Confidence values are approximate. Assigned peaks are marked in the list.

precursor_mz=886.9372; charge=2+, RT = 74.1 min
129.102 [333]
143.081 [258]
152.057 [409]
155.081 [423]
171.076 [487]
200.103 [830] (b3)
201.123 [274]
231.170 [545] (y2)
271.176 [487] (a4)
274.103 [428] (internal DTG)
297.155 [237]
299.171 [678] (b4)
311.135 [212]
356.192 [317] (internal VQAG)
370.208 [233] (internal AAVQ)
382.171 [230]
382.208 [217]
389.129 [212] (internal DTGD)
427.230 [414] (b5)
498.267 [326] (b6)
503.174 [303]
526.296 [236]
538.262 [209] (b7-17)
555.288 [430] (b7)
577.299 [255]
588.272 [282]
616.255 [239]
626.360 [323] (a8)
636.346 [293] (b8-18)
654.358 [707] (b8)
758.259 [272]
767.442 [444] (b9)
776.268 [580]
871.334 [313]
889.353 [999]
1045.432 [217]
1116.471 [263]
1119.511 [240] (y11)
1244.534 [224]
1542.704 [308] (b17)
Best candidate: GAAVQAGVLSGDQDTGDLV, high, 90%
Mods: none; Molecular formula: C73H121N21O30; Explained intensity: 51%; Backbone bonds with an ion: 8 of 18; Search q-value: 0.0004; Protein match: Endoplasmic reticulum chaperone BiP (HSPA5, P11021); Species: Homo sapiens; Neutral mass: 1771.860 Da

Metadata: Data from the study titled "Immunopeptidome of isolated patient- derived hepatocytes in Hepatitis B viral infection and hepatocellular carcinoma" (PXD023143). The material is from Homo sapiens. The sample: extract: HLA-I bound peptides (immunoprecipitation). The peptides were not produced by a protease digestion step. Fragmentation was carried out by HCD, with Orbitrap Fusion Lumos as the instrument.